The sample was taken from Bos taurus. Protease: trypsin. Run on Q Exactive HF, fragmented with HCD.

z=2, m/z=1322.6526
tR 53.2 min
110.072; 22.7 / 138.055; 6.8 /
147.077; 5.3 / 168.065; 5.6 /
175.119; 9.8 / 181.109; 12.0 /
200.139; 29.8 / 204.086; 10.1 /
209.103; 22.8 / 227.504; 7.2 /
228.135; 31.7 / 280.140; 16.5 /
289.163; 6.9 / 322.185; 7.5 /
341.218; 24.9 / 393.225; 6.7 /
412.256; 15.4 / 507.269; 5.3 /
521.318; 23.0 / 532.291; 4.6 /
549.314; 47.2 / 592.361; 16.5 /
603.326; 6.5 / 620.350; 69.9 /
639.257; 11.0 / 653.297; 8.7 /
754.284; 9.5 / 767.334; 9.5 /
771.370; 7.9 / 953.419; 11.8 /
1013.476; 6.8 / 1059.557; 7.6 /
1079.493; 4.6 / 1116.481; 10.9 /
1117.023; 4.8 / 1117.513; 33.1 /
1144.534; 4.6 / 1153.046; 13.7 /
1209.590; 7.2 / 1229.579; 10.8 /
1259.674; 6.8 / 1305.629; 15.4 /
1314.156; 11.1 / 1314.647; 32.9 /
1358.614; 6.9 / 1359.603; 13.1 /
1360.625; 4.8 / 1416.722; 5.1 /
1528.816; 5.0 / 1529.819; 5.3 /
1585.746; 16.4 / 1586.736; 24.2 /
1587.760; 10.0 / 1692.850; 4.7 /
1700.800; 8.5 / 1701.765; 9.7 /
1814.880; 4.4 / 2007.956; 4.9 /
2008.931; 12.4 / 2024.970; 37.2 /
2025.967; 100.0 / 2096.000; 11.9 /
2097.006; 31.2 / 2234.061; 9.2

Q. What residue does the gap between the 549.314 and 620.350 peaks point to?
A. Between the peaks lies a gap of 71.036, matching alanine (A), for which the residue mass is 71.037.

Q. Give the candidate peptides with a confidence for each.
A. NIIAHAPNLDNIELYWNSYNNR
Estimated confidence: confident, 99%

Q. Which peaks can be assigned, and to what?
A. {"b6": 620.35, "b5": 549.31, "y16": 2024.97, "precursor-NH3++ M+1": 1314.65, "b2": 228.14, "a2": 200.14, "b3": 341.22, "y12 M+1": 1586.74, "a5": 521.32, "int. AH": 209.10, "imm. H": 110.07, "int. AHA": 280.14, "a6": 592.36, "y12": 1585.75, "b4": 412.26, "int. AH-CO": 181.11, "y17": 2096.00, "y7": 953.42, "precursor-NH3++": 1314.16, "y8": 1116.48, "y9": 1229.58, "y1": 175.12, "y6": 767.33, "y5": 653.30, "b10": 1059.56, "int. IAH": 322.19, "y10": 1358.61, "y2": 289.16, "int. IAHA": 393.23, "b6-NH3": 603.33, "b14 M+1": 1529.82, "b14": 1528.82, "y18++": 1117.02, "b5-NH3": 532.29}

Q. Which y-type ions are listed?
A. y1, y2, y5, y6, y7, y8, y9, y10, y12, y16, y17 and y18.